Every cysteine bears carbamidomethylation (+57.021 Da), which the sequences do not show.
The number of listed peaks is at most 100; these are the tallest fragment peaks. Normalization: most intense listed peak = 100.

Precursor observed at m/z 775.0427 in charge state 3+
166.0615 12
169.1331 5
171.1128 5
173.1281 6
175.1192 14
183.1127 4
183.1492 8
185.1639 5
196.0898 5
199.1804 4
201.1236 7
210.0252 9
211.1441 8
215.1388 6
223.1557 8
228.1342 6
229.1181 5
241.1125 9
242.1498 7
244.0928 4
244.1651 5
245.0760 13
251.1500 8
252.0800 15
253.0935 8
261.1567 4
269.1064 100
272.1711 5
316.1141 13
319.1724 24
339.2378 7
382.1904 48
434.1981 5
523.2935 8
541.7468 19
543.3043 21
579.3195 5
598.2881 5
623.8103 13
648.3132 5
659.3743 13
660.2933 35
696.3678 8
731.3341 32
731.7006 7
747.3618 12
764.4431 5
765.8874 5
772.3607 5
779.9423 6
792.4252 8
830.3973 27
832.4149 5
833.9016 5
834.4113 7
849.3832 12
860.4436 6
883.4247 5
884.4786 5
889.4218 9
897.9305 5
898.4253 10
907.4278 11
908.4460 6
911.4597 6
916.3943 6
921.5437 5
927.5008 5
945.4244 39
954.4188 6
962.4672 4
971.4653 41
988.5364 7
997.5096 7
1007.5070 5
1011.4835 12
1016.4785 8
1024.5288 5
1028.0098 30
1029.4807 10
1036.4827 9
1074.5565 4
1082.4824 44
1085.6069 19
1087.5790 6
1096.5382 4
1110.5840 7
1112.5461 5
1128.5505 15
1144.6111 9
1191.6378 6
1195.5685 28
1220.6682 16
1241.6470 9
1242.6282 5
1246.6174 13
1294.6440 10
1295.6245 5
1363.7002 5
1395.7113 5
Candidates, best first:
1) MHIFQN(+0.98)GSLVIHDVAPEDSGR - 98%
Modified residues: deamidation on N6; Formula: C100H155N29O33S; Monoisotopic mass: 2322.1063 Da; Error: -0.0 ppm; Explained intensity: 58%; Bond coverage: 16 of 20; Protein: Inactive tyrosine-protein kinase 7 (PTK7, Q13308); Location: 641-661; Protein's organism: Homo sapiens; Order taken from the database: N6-S8, P16-E17, S19-G20
Peak assignments:
internal VA 171.1128
internal SL-CO 173.1281
y1+ 175.1192
internal SL-H2O 183.1127
internal SL 201.1236
internal HI-CO 223.1557
a2+ 241.1125
internal QN(+0.98) 244.0928
internal ED 245.0760
internal HI 251.1500
internal HD 253.0935
b2+ 269.1064
y3+ 319.1724
b3+ 382.1904
y4+ 434.1981
y10++ 541.7468
y11++ 598.2881
y6+ 660.2933
y7+ 731.3341
b13++ 747.3618
y8+ 830.3973
b15++ 832.4149
y16++ 833.9016
y17-NH3++ 889.4218
y17++ 897.9305
y17++ M+1 898.4253
b8+ 916.3943
y9+ 945.4244
y18-H2O++ 962.4672
y18++ 971.4653
y19++ 1028.0098
b9+ 1029.4807
y10+ 1082.4824
y20++ 1096.5382
b10+ 1128.5505
y11+ 1195.5685
y12+ 1294.6440

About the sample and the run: The sample is from Homo sapiens. Sample conditions: material: lung tissue; clinical group: lung adenocarcinoma tumor; method: nanoLC-MS/MS, Q Exactive Plus, data-dependent, label-free. Enzyme: trypsin. Which fragmentation method? HCD.